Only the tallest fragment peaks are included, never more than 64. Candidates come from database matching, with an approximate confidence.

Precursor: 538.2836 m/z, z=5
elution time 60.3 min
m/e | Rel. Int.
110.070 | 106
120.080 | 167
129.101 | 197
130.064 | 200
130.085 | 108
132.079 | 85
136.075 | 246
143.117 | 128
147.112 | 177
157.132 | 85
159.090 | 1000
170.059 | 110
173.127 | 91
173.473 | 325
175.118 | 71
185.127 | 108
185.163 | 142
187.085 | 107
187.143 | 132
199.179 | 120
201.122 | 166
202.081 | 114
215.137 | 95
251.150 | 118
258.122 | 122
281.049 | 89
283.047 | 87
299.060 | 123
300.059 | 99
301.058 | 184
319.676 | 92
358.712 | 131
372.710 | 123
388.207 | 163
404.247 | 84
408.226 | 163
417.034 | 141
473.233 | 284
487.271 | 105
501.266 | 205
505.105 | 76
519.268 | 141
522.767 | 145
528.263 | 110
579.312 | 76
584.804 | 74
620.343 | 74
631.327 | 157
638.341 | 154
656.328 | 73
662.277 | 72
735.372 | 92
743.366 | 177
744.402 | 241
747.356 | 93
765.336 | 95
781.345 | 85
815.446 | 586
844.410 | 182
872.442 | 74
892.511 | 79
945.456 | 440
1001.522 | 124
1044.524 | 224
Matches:
- LHHVSGLAWLNSNTLVTTSHDASVK (near certain)
Mods: none
Precursor mass error: -0.4 ppm
Bonds covered: 16 of 24
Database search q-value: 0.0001
Protein: WD repeat-containing 1 (ROHU_006830, A0A498MPH1)
Residues: 171-195
Taxon: Labeo rohita
Order not shown by the fragments: L1-H2, S5-G6, L10-T14, A22-V24
Identified fragments:
110.070  imm. H
129.101  y1-H2O
130.085  y1-NH3
147.112  y1
157.132  int LA-CO
159.090  imm. W
173.127  int VT-CO
185.127  int LA
187.143  int TL-CO
201.122  int VT
202.081  int NS
215.137  int TL
251.150  b2
258.122  int AW
372.710  b7++
388.207  b3
404.247  y4
408.226  b8++
473.233  y9++
487.271  b4
501.266  b9++
519.268  y5
522.767  y10++
579.312  y11++
631.327  b6
656.328  y6
743.366  y7
744.402  b7
815.446  b8
844.410  y8
945.456  y9
1001.522  b9
1044.524  y10

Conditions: The sample originates from Labeo rohita. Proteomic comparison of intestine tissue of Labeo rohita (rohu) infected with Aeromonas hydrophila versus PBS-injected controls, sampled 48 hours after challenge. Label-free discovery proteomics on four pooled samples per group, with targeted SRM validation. Recorded for this sample: material: intestine tissue; treatment: vehicle (PBS injection); time: 48 hours post infection. The peptides come from proteins digested with trypsin. Fragment spectra were generated by HCD and measured on Orbitrap Fusion.